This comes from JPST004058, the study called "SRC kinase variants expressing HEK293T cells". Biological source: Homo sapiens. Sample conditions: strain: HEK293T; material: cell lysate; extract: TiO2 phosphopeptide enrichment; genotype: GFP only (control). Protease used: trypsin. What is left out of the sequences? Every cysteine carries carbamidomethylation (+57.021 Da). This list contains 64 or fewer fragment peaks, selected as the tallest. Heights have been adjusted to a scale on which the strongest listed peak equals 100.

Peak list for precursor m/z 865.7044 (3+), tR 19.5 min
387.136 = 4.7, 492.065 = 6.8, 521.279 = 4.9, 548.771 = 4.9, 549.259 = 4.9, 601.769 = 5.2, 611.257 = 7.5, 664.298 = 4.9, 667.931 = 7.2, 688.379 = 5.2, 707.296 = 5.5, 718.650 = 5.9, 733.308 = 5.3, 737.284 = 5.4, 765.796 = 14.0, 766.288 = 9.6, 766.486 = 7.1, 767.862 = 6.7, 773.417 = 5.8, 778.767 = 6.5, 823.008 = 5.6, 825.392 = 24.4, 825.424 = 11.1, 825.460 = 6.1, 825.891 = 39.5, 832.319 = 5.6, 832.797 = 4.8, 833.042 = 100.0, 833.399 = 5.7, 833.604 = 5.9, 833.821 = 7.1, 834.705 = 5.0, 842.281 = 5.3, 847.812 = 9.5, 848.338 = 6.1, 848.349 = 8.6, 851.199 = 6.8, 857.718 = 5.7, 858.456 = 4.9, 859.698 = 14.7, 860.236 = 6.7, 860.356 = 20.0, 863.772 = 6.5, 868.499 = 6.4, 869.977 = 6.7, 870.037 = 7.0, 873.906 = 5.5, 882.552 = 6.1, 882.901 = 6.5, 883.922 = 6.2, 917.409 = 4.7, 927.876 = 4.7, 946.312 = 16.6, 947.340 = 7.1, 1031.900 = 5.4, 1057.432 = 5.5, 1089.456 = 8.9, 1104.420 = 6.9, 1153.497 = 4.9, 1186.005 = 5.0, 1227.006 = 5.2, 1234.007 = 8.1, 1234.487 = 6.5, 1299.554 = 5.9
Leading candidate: KYQEDS[Phospho]DPERSDYEEQQLQK, 90%
Modifications: phosphorylation on S6
Molecular formula: C105H160N29O46P
Error: +4.0 ppm
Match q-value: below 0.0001
Source protein: RNA demethylase ALKBH5 (ALKBH5, Q6P6C2)
Order not fixed by the main ion series: Y2-E4, P8-D12, Y13-E14, E15-Q17, L18-K20
Assigned peaks: 549.259 [b4] | 664.298 [b5] | 733.308 [b6-H3PO4] | 765.796 [b12++] | 767.862 [y12-H2O++] | 773.417 [y6] | 823.008 [y19+++] | 825.392 [y13++] | 825.891 [y13++ M+1] | 833.042 [precursor-H3PO4+++] | 848.338 [b7-H3PO4] | 859.698 [precursor-H2O+++] | 873.906 [y14-H2O++] | 882.901 [y14++] | 917.409 [y15-H3PO4++] | 946.312 [b7] | 1031.900 [b16-NH3++] | 1104.420 [b17++] | 1234.007 [y19++]